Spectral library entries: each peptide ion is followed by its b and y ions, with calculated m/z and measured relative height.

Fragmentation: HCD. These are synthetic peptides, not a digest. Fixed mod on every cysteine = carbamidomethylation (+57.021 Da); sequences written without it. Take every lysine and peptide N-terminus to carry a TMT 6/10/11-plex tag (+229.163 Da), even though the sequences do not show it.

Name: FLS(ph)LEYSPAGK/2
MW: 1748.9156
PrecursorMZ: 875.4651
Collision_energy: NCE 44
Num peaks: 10
376.276 37 y1
377.239 100 b1
426.245 2 y6(2+)
433.297 38 y2
490.323 31 b2
504.334 10 y3
601.387 75 y4
688.419 28 y5
851.482 11 y6
980.525 4 y7

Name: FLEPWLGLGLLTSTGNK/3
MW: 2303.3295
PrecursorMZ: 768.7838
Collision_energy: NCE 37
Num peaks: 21
324.698 2 y4(2+)
376.276 29 y1
377.239 10 b1
490.319 44 y2
547.340 83 y3
619.365 100 b3
648.388 51 y4
716.418 25 b4
735.420 66 y5
836.468 84 y6
902.497 96 b5
949.552 32 y7
1015.581 32 b6
1062.636 5 y8
1072.603 74 b7
1119.657 10 y9
1185.687 13 b8
1242.708 45 b9
1289.763 5 y11
1355.792 13 b10
1468.877 2 b11

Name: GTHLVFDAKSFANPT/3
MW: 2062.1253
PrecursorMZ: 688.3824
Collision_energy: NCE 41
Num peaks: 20
217.118 77 y2
263.153 66 b3(2+)
287.192 6 b1
319.695 54 b4(2+)
331.161 3 y3
369.229 17 b5(2+)
388.239 22 b2
442.763 2 b6(2+)
500.277 7 b7(2+)
525.298 100 b3
638.382 22 b4
714.424 5 b9(2+)
737.451 8 b5
757.940 4 b10(2+)
831.474 3 b11(2+)
866.993 1 b12(2+)
884.519 2 b6
924.014 2 b13(2+)
999.546 6 b7
1070.583 1 b8

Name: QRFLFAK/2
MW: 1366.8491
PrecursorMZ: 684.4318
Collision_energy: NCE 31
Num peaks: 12
358.229 18 b1
376.276 100 y1
447.313 29 y2
461.279 13 b5(2+)
505.821 38 y6(2+)
514.330 44 b2
594.381 36 y3
661.398 27 b3
707.465 33 y4
854.534 82 y5
921.551 34 b5
992.588 48 b6